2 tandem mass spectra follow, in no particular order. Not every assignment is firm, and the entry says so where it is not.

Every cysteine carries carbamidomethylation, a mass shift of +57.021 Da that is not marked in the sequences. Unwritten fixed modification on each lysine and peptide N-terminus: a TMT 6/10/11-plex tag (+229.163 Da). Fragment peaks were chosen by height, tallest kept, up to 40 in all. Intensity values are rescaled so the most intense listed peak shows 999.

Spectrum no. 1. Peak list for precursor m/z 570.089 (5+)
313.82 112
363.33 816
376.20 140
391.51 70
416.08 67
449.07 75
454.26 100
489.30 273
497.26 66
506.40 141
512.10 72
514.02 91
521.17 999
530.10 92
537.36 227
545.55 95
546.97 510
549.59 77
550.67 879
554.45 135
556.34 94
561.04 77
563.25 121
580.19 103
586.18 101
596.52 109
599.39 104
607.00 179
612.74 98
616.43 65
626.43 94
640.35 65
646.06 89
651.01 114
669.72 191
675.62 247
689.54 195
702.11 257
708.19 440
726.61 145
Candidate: HSPTEDDES[Phospho]AKAEADVHLK (prob. 75%); HS[Phospho]PTEDDESAKAEADVHLK (prob. 15%); HSPT[Phospho]EDDESAKAEADVHLK (prob. 10%)
The doubt is over which residue is modified.
Annotated peaks (best match): y(3)++ 313.82 | y(4)++ 363.33 | y(1)+ 376.20 | b(5)++ 391.51 | b(2)+ 454.26 | y(2)+ 489.30 | b(7)++ 506.40 | precursor-H3PO4^5 550.67 | y(3)+ 626.43 | y(14)+++ or b(10)++ 689.54 | b(15)+++ 708.19

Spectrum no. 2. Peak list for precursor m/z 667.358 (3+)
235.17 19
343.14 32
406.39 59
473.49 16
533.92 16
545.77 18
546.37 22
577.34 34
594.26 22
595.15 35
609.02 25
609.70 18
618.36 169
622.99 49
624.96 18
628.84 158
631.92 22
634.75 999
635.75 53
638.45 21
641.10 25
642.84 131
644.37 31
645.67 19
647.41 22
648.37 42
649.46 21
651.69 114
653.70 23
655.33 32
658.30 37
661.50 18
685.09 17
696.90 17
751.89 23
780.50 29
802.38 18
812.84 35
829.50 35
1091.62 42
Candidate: LPSPTSPLS[Phospho]PHSNK (prob. 50%); LPSPTS[Phospho]PLSPHSNK (prob. 30%); LPS[Phospho]PTSPLSPHSNK (prob. 15%)
The doubt is over which residue is modified.
Annotated peaks (best match): b(1)+ 343.14 | y(5)++ 406.39 | y(3)+ 577.34 | precursor-H3PO4+++ 634.75 | y(9)++ 638.45 | y(13)-H3PO4++ 780.50 | b(13)++ 812.84 | y(13)++ 829.50

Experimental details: Species: Mus musculus. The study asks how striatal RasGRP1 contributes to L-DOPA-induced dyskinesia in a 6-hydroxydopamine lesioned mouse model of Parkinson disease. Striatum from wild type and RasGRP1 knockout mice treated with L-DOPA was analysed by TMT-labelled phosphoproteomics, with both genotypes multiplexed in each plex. Proteins were subjected to digestion with trypsin. Acquired on Orbitrap Fusion with CID. Fragment tolerance: 0.5 m/z.